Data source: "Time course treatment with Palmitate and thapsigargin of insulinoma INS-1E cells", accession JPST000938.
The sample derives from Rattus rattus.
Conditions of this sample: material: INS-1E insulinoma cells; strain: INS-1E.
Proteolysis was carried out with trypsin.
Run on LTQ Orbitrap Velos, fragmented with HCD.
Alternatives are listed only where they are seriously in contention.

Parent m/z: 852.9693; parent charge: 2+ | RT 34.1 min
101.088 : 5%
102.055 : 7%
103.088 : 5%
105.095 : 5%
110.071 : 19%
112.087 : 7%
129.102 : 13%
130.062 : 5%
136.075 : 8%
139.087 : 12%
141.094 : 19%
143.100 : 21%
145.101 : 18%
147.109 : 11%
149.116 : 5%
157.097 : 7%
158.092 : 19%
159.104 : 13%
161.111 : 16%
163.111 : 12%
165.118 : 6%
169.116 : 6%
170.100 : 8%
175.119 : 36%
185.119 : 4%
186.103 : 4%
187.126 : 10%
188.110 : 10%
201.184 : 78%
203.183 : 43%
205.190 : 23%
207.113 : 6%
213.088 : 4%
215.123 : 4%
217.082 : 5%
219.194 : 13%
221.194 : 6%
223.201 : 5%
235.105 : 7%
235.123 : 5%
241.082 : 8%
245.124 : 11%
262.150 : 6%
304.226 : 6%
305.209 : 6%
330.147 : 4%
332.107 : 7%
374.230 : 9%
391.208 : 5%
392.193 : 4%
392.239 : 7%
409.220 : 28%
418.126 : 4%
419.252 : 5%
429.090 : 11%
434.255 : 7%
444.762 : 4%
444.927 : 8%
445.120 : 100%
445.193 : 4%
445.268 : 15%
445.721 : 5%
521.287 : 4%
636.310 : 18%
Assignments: 175.12: y1, 262.15: y2, 409.22: y3, 392.24: b1, 521.29: b2, 636.31: b3, 158.09: y1-NH3, 245.12: y2-NH3, 391.21: y3-H2O, 392.19: y3-NH3, 102.06: Imm-E, 112.09: Imm-R-NH3, 305.21: tag ion
Possible peptides:
1) [iTRAQ8plex]-SEDIK[iTRAQ8plex]DFSR 99%
Calculated monoisotopic mass: 1703.9304 Da | Precursor error: -3.7 ppm | Bond coverage: 6 of 8 | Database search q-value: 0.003 | Order not fixed by the main ion series: I4-D6